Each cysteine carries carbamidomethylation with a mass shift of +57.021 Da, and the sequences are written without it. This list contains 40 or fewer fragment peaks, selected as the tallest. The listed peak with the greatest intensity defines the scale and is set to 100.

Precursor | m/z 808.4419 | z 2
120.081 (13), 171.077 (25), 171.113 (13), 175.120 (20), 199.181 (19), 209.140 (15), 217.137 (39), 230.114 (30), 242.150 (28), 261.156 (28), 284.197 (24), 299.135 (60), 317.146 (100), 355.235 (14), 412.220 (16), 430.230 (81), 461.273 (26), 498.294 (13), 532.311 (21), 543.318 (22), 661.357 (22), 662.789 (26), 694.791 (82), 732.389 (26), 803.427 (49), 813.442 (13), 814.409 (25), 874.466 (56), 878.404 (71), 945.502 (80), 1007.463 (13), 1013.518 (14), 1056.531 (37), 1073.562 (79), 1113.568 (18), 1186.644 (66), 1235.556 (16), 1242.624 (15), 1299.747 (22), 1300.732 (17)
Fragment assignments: 261.156 [y2+ +NK], 461.273 [y4+ +SL], 532.311 [y5+ +A], 661.357 [y6+ +E], 732.389 [y7+ +A], 803.427 [y8+ +A], 874.466 [y9+ +A], 945.502 [y10+ +A], 1073.562 [y11+ +Q], 1186.644 [y12+ +L], 317.146 [b3+ +STQ], 430.230 [b4+ +L], 543.318 [b5+ +L], 813.442 [b8+ +QAA], 1242.624 [b13+], 1056.531 [y11-NH3+], 171.077 [b2-H2O+], 299.135 [b3-H2O+], 412.220 [b4-H2O+], 230.114 [internal TQ], 242.150 [internal QL], 355.235 [internal QLL]
Possible identities:
- STQLLQAAAAEASLNK	firm, 99%
Modified residues: none | Molecular formula: C68H118N20O25 | Precursor error: +7.1 ppm | Intensity explained: 66% | Cleavages seen: 12 of 15 | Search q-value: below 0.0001 | Protein's organism: Mus musculus | Precursor neutral mass: 1614.869 Da
Likely also present: AVLVDLEPGTM(+15.99)DSVR, charge 2, m/z 809.42; its peaks: 171.113 [b2+], 175.120 [y1+], 284.197 [b3+], 498.294 [b5+], 878.404 [y8+], 1235.556 [y11+]

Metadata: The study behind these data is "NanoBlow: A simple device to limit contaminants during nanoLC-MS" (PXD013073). The specimen is from Mus musculus. The study tests a simple gas-curtain device (NanoBlow) that keeps contaminant ions out of the mass spectrometer inlet during nanoLC-MS. A mouse brain tryptic digest was injected repeatedly at two peptide loads to follow contaminant build-up and peptide identifications over many injections. Recorded for this sample: material: brain tryptic digest; dose: 100 ng peptide injected. The protein sample was treated with trypsin for digestion. The instrument was Q Exactive, and the fragmentation method was HCD.